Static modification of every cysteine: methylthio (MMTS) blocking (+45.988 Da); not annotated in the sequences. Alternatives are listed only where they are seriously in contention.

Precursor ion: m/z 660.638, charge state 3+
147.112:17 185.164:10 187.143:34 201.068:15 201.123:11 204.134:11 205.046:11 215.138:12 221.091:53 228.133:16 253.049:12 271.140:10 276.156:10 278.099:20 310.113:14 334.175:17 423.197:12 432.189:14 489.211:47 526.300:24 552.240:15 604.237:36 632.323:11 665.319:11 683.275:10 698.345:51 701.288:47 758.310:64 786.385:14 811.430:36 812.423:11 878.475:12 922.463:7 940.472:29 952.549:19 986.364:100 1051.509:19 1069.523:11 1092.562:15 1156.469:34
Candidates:
1. MCKPGTTFQELGDHIEK - fairly high, 90%
Modified residues: only the fixed ones; Theoretical neutral mass: 1978.8951 Da; Share of listed intensity explained: 27%; Backbone bonds with an ion: 7 of 16; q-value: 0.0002; From protein: Methionine aminopeptidase 1 (MAP1, Q01662); Protein positions: 262-278; Species: Saccharomyces cerevisiae
Fragment matches: 147.112 y1, 253.049 a2, 276.156 y2, 310.113 internal-GDH, 423.197 internal-LGDH, 526.300 y4, 698.345 y6, 786.385 y14++, 811.430 y7, 922.463 y8-H2O, 940.472 y8, 1051.509 y9-NH3

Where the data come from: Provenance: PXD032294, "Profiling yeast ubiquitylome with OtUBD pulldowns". The sample is from Saccharomyces cerevisiae. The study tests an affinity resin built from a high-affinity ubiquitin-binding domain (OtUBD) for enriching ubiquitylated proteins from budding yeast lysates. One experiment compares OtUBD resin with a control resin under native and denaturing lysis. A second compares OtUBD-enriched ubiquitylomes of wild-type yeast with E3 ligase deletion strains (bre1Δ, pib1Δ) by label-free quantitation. Sample details: material: whole cell lysate, affinity pulldown eluate; medium: YPD; time: mid-exponential phase. Protease: trypsin. Instrument = Q Exactive.